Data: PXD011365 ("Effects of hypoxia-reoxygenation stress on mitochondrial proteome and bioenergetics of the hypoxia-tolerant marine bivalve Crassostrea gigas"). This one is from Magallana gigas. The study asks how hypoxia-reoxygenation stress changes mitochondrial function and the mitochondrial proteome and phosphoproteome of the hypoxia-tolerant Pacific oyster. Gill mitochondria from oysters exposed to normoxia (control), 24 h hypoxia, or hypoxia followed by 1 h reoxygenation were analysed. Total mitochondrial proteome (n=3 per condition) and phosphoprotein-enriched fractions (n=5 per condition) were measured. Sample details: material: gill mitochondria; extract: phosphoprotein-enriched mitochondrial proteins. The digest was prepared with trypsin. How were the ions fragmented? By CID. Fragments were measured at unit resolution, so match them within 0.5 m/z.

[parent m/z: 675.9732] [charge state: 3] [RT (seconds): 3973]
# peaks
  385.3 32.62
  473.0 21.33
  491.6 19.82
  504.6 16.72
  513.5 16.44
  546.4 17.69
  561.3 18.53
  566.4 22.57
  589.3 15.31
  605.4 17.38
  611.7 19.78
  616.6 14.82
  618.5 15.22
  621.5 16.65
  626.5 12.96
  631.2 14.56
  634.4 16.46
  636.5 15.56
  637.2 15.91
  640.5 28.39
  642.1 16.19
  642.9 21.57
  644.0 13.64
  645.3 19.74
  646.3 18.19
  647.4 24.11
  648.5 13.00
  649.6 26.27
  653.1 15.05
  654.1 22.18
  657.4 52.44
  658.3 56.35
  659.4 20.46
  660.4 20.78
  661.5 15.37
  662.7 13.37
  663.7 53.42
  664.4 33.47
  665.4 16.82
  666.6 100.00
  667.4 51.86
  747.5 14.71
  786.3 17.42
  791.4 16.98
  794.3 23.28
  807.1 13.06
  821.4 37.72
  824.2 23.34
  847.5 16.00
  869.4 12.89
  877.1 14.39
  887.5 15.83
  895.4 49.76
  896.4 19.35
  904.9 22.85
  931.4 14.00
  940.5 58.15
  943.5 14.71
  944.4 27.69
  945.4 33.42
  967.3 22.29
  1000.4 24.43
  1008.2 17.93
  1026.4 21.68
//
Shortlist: {"KIDSNEVTIMTC[+57.0215]DGEDAK": 0.99}
Modified residues: carbamidomethylation on C12; Formula: C81H136N22O34S2; Theoretical neutral mass: 2024.9031 Da; Error: -2.6 ppm; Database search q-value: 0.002; Observed mass: 2024.898 Da
Fragment assignments:
b17 2+ 940.5
y8 895.4
y7 794.3
b16 2+ 904.9
b10 2+ 566.4
y9 1026.4
y8 iso1 896.4
b7 786.3
y6 634.4
b15 2+ 847.5
b8 887.5
b8-H2O 869.4